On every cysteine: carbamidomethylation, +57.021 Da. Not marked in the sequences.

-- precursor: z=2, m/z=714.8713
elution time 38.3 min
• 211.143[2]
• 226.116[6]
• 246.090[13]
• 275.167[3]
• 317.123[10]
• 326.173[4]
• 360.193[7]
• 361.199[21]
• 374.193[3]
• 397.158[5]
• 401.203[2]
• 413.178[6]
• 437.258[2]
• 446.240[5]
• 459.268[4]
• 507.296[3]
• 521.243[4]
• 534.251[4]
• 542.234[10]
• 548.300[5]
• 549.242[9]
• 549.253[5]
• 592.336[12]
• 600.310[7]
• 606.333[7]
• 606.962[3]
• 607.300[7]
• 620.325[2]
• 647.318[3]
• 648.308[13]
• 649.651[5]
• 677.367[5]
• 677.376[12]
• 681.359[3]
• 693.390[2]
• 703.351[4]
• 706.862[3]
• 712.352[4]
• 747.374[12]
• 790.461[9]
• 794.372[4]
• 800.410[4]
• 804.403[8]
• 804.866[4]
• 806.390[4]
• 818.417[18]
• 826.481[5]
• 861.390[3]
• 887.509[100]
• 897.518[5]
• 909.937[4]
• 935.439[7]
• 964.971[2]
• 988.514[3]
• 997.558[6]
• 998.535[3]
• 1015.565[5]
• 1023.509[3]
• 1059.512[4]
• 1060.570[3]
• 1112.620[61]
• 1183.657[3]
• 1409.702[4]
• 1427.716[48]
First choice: MNAPQPLAFVNAR
Assignment confidence: 99%
Other contenders: none
PTMs: none | Theoretical neutral mass: 1427.7344 Da | Precursor mass error: -4.4 ppm | Share of listed intensity explained: 50% | Bonds covered: 9 of 12 | Source protein: Dihydroorotase (CCNA_02526, A0A0H3CAV9) | Protein's organism: Caulobacter vibrioides | Stretches of unproven order: M1-N2, N11-R13
Matched peaks:
mz,ion
887.51,y_8
1112.62,y_10
246.09,b_2
592.34,y_11²⁺
677.38,y_6
542.23,b_5
317.12,b_3
790.46,y_7
360.19,y_3
606.33,y_5
226.12,int(PQ)
397.16,b_4-NH3
548.30,y_10-NH3²⁺
1015.57,y_9
806.39,b_8-NH3
459.27,y_4
998.54,y_9-NH3
1183.66,y_11
507.30,int(PQPLA)
211.14,int(PL)

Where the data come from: Derived from Caulobacter vibrioides NA1000. Sample details: strain: NA1000; material: whole cells. Proteolysis: trypsin. Instrument used: timsTOF Pro.